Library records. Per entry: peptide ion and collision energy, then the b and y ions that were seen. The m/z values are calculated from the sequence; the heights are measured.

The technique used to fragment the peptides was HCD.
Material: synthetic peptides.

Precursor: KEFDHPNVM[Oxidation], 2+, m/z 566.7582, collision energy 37
- [166.053,1000] = y1
- [258.145,70] = b2
- [265.122,500] = y2
- [329.153,30] = b5^2
- [377.680,20] = b6^2
- [379.165,70] = y3
- [405.213,90] = b3
- [434.701,460] = b7^2
- [476.217,800] = y4
- [484.235,40] = b8^2
- [520.240,150] = b4
- [613.276,100] = y5
- [657.299,780] = b5
- [728.303,40] = y6
- [754.352,30] = b6
- [868.395,150] = b7
- [875.372,140] = y7
- [967.463,70] = b8
- [1004.414,100] = y8

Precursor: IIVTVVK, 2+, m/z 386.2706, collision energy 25
- [147.113,40] = y1
- [227.175,210] = b2
- [246.181,90] = y2
- [329.729,10] = y6^2
- [345.250,50] = y3
- [446.297,110] = y4
- [545.366,1000] = y5
- [658.450,320] = y6

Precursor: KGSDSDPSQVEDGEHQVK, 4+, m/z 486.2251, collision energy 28
- [147.113,70] = y1
- [246.181,40] = y2
- [256.153,20] = y4^2
- [273.156,10] = b3
- [344.151,70] = b7^2
- [349.185,140] = y6^2
- [374.240,30] = y3
- [387.667,40] = b8^2
- [388.183,100] = b4
- [406.698,90] = y7^2
- [451.553,380] = y12^3
- [471.220,150] = y8^2
- [475.215,90] = b5
- [511.299,110] = y4
- [520.754,350] = y9^2
- [584.783,100] = y10^2
- [590.242,1000] = b6
- [628.299,160] = y11^2
- [676.826,150] = y12^2
- [687.294,60] = b7
- [697.363,100] = y6
- [774.326,70] = b8
- [812.390,170] = y7
- [902.385,60] = b9
- [941.432,160] = y8
- [1040.501,50] = y9